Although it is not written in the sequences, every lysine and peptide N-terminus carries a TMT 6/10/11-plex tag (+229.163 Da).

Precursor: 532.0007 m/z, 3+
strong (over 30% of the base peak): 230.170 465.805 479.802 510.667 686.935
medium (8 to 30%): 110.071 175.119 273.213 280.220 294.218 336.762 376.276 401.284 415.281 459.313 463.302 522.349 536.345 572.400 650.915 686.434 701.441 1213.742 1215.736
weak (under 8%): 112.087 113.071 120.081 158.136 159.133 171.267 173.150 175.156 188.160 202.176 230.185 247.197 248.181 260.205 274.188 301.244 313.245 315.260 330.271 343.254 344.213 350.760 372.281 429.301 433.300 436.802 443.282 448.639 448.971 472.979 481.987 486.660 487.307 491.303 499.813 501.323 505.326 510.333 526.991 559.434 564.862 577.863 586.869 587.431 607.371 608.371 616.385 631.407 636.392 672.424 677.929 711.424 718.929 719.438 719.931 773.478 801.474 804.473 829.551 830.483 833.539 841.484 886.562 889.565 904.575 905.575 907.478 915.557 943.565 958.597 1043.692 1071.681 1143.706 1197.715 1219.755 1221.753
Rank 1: KLEELM(+15.99)K, probable, 90%; alternatively KIEELM(+15.99)K, unlikely, 10%
Mass alone cannot separate the I and L versions.
Molecular formula: C63[13C]12H131N12[15N]3O19S; Error: +1.4 ppm; Explained intensity: 42%; Bond coverage: 6 of 6
Explained peaks, assuming the first: cleaved tag (230.170), b1²⁺ (294.218), b2²⁺ (350.760), y1 (376.276), b3²⁺ (415.281), y2-CH4SO (459.313), b4²⁺ (479.802), parent-CH4SO³⁺ (510.667), b5²⁺ (536.345), a1 (559.434), y3-CH4SO (572.400), b1 (587.431), y3 (636.392), y4-CH4SO (701.441), b3 (829.551), y5-CH4SO (830.483), y6-CH4SO (943.565), b4 (958.597), a5 (1043.692), b5 (1071.681)

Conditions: The sample is from Homo sapiens. The study asks how homozygous knockout of HBB in the human erythroid progenitor cell line HUDEP2 leads to up-regulation of HBG1/2 (fetal globin). Wild-type and HBB-knockout cells (three biological replicates each) were compared by ATAC-seq, RNA-seq, TMT-labelled proteomics and TiO2-enriched phosphoproteomics. FASP trypsin digestion, 6-plex TMT labelling, HPLC peptide fractionation, TiO2 phosphopeptide enrichment; nano-LC (EASY-nLC 1000) C18 gradient with formic acid/acetonitrile, Orbitrap Exploris 480, DDA top-15 HCD. The sample: strain: HUDEP2; material: cells; mixed conditions: wild type and HBB knockout. enzyme=trypsin. Fragmented by HCD.